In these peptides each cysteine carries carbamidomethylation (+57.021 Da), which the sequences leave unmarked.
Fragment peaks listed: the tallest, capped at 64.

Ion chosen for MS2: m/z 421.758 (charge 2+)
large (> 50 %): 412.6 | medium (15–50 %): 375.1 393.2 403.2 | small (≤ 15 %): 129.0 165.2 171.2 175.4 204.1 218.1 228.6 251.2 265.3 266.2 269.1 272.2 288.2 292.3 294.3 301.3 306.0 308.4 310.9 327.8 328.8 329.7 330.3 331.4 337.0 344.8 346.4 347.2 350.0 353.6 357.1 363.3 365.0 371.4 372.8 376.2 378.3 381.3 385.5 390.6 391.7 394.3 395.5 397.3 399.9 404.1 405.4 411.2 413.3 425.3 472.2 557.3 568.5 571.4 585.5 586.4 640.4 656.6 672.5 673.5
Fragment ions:
mz,ion
171.2,b2
175.4,y1
266.2,b3-H2O
412.6,precursor-H2O++
672.5,y6
673.5,y6 M+1
Match: IGLSLAP[Oxidation]R, 0.55 or LEKTVPR, 0.05
More than one sequence is compatible with the scan.
Observed mass: 841.501 Da

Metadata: The sample derives from Homo sapiens. Conditions of this sample: strain: BT474; material: isolated integrin-associated adhesion complexes. Instrument = LTQ FT. MS2 resolution: low (0.5 m/z tolerance).